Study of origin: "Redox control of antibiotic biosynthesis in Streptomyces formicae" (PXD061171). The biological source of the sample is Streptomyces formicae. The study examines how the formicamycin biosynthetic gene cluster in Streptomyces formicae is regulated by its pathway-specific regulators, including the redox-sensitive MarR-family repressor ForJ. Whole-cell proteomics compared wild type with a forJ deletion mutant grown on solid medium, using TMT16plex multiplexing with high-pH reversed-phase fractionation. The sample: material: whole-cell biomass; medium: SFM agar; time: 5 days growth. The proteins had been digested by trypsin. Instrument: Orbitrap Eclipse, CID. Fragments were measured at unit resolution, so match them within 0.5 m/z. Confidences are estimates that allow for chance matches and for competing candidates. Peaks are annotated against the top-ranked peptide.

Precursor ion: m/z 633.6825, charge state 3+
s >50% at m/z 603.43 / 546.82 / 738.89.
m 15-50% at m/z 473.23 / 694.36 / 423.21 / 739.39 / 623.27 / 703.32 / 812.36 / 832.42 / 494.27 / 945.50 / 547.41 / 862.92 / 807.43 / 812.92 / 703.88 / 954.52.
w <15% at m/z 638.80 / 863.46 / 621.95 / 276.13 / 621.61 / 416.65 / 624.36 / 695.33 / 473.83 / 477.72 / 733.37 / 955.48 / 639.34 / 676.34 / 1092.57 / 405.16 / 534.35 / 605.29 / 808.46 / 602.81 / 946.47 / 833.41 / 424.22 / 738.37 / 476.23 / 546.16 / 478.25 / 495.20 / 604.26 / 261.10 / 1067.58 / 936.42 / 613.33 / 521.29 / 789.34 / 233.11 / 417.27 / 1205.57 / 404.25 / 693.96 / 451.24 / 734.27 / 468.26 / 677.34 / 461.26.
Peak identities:
ion	m/z
y2	276.13
y3	423.21
y4	494.27
y5	623.27
y6	694.36
y7	807.43
y8	954.52
y8++	477.72
y9	1067.58
y9++	534.35
b2	521.29
b4	733.37
b5	832.42
b6	945.50
b6++	473.23
b7	1092.57
b7++	546.82
b8	1205.57
b8++	603.43
b9++	638.80
b10++	703.32
b11++	738.89
b12++	812.36
b13++	862.92
y3-H2O	405.16
y4-H2O	476.23
y5-H2O	605.29
y6-H2O	676.34
y3 isotope	424.22
y4 isotope	495.20
y5 isotope	624.36
y6 isotope	695.33
b4 isotope	734.27
y7 isotope	808.46
b5 isotope	833.41
b6 isotope	946.47
y8 isotope	955.48
Top hit: (+304.21)-TDPDVIFLAEAFTR
Estimated confidence: 0.90
Monoisotopic mass: 1898.0110 Da; Intensity explained: 78%; Protein match: Alpha-1,4-glucan:maltose-1-phosphate maltosyltransferase (glgE, A0A291QGE6); Organism: Streptomyces formicae